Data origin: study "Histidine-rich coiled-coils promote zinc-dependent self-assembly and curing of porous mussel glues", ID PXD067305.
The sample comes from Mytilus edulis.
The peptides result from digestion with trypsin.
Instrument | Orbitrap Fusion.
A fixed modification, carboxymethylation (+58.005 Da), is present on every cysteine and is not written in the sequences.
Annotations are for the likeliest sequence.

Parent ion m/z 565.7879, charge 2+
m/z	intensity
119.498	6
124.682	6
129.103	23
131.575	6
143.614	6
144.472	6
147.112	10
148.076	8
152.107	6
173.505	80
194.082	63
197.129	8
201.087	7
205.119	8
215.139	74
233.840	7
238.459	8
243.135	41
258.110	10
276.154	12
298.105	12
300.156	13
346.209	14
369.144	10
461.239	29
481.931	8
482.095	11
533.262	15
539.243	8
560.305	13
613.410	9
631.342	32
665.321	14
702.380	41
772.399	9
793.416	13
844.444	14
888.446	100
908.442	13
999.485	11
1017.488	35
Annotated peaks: 147.112 (y1) | 346.209 (y3) | 461.239 (y4) | 560.305 (y5) | 631.342 (y6) | 702.380 (y7) | 888.446 (y9) | 1017.488 (y10) | 243.135 (b2) | 300.156 (b3) | 129.103 (y1-18) | 999.485 (y10-18) | 215.139 (a2) | 201.087 (int. EA) | 258.110 (int. GEA)
Top candidate: IEGEAAVDQAK
Confidence in the match: 0.99
Mass error: -0.2 ppm
Intensity explained: 55%
Backbone bonds with an ion: 9 of 10